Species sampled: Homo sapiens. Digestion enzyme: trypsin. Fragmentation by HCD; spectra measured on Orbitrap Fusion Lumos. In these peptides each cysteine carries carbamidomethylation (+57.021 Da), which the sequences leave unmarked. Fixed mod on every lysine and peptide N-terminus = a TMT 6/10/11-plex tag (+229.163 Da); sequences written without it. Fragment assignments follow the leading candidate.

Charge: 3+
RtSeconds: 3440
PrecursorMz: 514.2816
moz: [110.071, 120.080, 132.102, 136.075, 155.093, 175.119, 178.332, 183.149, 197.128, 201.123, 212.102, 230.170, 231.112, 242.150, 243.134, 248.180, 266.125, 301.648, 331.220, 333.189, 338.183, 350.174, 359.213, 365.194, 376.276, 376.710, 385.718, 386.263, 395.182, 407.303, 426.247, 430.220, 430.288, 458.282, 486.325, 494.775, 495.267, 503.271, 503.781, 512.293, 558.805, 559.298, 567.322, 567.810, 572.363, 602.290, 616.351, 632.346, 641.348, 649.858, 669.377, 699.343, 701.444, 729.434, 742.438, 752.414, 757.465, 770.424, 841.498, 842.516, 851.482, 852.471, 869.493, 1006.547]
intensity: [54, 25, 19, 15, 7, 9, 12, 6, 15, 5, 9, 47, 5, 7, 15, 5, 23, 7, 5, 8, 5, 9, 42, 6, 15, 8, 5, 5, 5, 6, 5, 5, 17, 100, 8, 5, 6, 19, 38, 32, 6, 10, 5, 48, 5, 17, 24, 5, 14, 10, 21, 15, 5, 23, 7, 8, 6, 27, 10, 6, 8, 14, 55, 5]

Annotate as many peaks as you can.
132.10: y1 +L; 359.21: b1 +E; 458.28: b2 +V; 669.38: b4 +PN; 770.42: b5 +T; 869.49: b6 +V; 1006.55: b7 +H; 503.78: b7(2+); 567.81: b8(2+) +Q; 641.35: b9(2+) +F; 242.15: y2-H2O; 243.13: y2-NH3; 752.41: b5-H2O; 851.48: b6-H2O; 852.47: b6-NH3; 494.78: b7-H2O(2+); 495.27: b7-NH3(2+); 558.81: b8-H2O(2+); 559.30: b8-NH3(2+); 331.22: a1; 430.29: a2; 841.50: a6; 197.13: internal VP; 201.12: internal TV; 212.10: internal PN; 266.13: internal HQ; 338.18: internal TVH; 365.19: internal VHQ; 110.07: imm. H; 120.08: imm. F; 230.17: whole tag

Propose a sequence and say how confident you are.
EVPNTVHQFQL, secure

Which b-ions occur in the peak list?
b1, b2, b4, b5, b6, b7, b8 and b9.

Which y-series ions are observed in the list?
y1.

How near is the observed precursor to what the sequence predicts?
The expected m/z is 514.2822, making the error -1.2 ppm.

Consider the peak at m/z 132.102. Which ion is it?
The ion y1 accounts for m/z 132.102: the last residue (L), charge 1+.